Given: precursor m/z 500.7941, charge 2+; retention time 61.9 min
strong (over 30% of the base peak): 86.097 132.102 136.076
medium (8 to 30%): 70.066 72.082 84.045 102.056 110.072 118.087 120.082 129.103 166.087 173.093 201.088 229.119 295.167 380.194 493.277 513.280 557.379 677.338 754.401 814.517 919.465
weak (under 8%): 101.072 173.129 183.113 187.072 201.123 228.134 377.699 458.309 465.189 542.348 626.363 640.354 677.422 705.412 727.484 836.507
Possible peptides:
* GESGLVVRAI [99%]
PTMs: none; Formula: C43H77N13O14; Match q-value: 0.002; From protein: C2 domain-containing protein 5 (C2CD5, Q86YS7); Location: 230-239; Protein's organism: Homo sapiens; Measured neutral mass: 999.574 Da; Order not fixed by the main ion series: G1-E2, G4-L5, V7-A9
Identified fragments: 72.082 -> imm. V; 84.045 -> imm. E-H2O; 86.097 -> imm. L/I; 102.056 -> imm. E; 132.102 -> y_1; 187.072 -> b_2; 458.309 -> y_4; 557.379 -> y_5; 727.484 -> y_7; 814.517 -> y_8

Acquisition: Biological source: Homo sapiens. The sample: extract: MHC class I immunoprecipitated peptides. Prep note: protease digestion skipped. MS/MS acquired on orbitrap.